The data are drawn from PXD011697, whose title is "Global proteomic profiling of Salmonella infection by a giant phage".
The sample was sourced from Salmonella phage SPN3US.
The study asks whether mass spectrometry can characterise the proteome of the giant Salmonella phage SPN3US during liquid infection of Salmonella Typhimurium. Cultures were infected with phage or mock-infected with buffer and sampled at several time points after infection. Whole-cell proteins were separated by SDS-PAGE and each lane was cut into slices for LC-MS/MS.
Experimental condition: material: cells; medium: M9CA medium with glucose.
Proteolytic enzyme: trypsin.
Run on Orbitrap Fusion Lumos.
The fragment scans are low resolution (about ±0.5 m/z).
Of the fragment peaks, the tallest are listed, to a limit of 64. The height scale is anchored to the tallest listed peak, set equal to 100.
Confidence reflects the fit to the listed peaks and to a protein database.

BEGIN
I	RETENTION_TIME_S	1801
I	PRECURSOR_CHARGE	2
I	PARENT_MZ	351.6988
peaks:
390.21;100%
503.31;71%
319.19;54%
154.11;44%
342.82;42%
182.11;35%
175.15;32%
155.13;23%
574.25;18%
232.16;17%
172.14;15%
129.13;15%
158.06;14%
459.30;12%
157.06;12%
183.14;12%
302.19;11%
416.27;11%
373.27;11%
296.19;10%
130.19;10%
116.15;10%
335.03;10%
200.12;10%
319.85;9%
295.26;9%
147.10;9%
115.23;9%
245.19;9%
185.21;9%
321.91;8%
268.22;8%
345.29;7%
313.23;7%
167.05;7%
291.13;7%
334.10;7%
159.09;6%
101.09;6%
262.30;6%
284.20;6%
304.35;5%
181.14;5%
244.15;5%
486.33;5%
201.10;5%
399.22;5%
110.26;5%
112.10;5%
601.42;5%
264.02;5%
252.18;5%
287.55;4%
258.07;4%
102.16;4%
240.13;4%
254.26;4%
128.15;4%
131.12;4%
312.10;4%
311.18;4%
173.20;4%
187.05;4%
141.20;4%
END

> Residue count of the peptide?
A total of 7 residues.

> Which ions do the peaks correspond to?
175.15 y1+ +R
262.30 y2+ +S
319.19 y3+ +G
390.21 y4+ +A
503.31 y5+ +L
574.25 y6+ +A
200.12 b2+ +QA
313.23 b3+ +L
157.06 y1-H2O+
158.06 y1-NH3+
244.15 y2-H2O+
302.19 y3-NH3+
486.33 y5-NH3+
182.11 b2-H2O+
295.26 b3-H2O+
296.19 b3-NH3+
101.09 a1+
172.14 a2+
342.82 parent-H2O++

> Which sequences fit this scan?
QALAGSR 0.99

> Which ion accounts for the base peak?
It is y4+ at m/z 390.21: the last 4 residues (AGSR), charge 1+.